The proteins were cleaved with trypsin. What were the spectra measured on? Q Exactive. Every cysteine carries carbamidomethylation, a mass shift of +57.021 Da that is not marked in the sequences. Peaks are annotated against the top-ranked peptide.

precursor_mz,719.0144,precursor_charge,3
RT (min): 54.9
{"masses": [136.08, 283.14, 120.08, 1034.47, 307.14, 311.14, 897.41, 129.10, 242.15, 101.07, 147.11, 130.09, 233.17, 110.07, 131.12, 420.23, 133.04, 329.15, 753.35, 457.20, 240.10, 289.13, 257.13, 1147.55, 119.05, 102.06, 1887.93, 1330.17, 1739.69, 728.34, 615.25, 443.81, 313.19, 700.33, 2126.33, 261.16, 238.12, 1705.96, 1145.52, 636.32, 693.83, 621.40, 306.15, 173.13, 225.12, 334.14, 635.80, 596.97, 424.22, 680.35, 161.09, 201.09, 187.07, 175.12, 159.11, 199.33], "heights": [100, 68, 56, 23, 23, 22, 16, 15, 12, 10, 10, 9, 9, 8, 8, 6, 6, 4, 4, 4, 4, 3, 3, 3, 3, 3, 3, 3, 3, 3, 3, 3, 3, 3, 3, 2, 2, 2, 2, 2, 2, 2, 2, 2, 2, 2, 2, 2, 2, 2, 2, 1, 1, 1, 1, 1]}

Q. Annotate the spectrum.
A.
| m/z | ion |
|---|---|
| 147.11 | y1 |
| 307.14 | y2 |
| 420.23 | y3 |
| 753.35 | y6 |
| 897.41 | y8 |
| 1034.47 | y9 |
| 1147.55 | y10 |
| 311.14 | b2 |
| 424.22 | b3 |
| 129.10 | y1-H2O |
| 130.09 | y1-NH3 |
| 289.13 | y2-H2O |
| 693.83 | y12-NH3 2+ |
| 283.14 | a2 |
| 201.09 | internal AE |
| 233.17 | internal FL-CO |
| 242.15 | internal LQ |
| 257.13 | internal QQ |
| 261.16 | internal FL |
| 313.19 | internal LQA |
| 329.15 | internal QAE |
| 457.20 | internal QAEQ |
| 101.07 | imm. Q |
| 102.06 | imm. E |
| 110.07 | imm. H |
| 120.08 | imm. F |
| 133.04 | imm. C(cam) |
| 136.08 | imm. Y |

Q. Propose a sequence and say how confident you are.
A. YFLQAEQQLHGSGFELCK (prob. 99%)